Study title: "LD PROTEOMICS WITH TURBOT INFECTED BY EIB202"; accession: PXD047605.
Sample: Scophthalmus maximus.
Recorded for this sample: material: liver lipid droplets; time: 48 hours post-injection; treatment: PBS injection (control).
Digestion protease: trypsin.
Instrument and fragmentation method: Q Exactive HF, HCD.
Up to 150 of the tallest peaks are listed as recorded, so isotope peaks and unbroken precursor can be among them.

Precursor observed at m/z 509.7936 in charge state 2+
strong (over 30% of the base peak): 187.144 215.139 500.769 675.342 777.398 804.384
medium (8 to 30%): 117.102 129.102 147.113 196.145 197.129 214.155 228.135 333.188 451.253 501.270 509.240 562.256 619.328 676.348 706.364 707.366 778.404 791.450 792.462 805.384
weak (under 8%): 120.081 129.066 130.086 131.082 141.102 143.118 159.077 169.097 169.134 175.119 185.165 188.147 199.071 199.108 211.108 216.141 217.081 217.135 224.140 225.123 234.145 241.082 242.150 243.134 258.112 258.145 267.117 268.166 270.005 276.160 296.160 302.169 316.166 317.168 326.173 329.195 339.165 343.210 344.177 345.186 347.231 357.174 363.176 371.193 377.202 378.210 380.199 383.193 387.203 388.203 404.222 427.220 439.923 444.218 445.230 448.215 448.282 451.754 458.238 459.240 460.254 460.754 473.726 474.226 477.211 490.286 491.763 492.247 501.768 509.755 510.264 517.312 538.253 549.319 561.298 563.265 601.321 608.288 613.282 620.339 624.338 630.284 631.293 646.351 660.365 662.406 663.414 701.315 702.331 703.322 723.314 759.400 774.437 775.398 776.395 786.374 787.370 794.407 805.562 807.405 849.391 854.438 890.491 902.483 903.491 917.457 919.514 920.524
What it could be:
1) VQEITTISK (0.90)
Mods: none; Calculated monoisotopic mass: 1017.5706 Da; Precursor error: +2.0 ppm; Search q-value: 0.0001; Precursor neutral mass: 1017.573 Da; Stretches of unproven order: none
Peak assignments: 147.113 y1 | 234.145 y2 | 347.231 y3 | 448.282 y4 | 549.319 y5 | 662.406 y6 | 791.450 y7 | 919.514 y8 | 460.254 y8²⁺ | 228.135 b2 | 357.174 b3 | 129.102 y1-H2O | 130.086 y1-NH3 | 774.437 y7-NH3 | 902.483 y8-NH3 | 451.253 y8-H2O²⁺ | 211.108 b2-NH3 | 339.165 b3-H2O | 451.754 y8-H2O²⁺ isotope | 460.754 y8²⁺ isotope | 663.414 y6 isotope | 903.491 y8-NH3 isotope | 920.524 y8 isotope
Probable second peptide in the scan: TLELNDGTR, 2+, precursor 509.76. Ions: 175.119 y1 | 215.139 b2 | 333.188 y3 | 448.215 y4 | 562.256 y5 | 675.342 y6 | 804.384 y7